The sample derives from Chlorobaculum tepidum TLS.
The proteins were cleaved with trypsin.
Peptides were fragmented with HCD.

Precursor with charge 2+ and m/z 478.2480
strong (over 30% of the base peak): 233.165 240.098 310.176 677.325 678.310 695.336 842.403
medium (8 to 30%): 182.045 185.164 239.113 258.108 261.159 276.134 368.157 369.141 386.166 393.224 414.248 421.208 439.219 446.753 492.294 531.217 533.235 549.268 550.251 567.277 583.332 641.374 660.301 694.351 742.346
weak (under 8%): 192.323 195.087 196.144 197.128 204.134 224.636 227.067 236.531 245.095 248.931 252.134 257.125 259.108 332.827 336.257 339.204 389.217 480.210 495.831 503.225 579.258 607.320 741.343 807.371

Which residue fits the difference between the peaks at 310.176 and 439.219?
Gap: 129.043 | Match: glutamate (E) | Residue mass: 129.043

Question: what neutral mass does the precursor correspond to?
Evaluating 2 × (m/z − 1.00728) gives 954.481 Da.

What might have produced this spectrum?
LFQQEYK
Assignment confidence: near certain

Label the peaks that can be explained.
310.176 y2, 439.219 y3, 567.277 y4, 695.336 y5, 842.403 y6, 261.159 b2, 389.217 b3, 421.208 y3-H2O, 549.268 y4-H2O, 550.251 y4-NH3, 677.325 y5-H2O, 678.310 y5-NH3, 233.165 a2, 240.098 QE-H2O internal, 257.125 QQ internal, 258.108 QE internal, 276.134 FQ internal, 368.157 QQE-H2O internal, 386.166 QQE internal, 533.235 FQQE internal

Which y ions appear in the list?
y2, y3, y4, y5 and y6.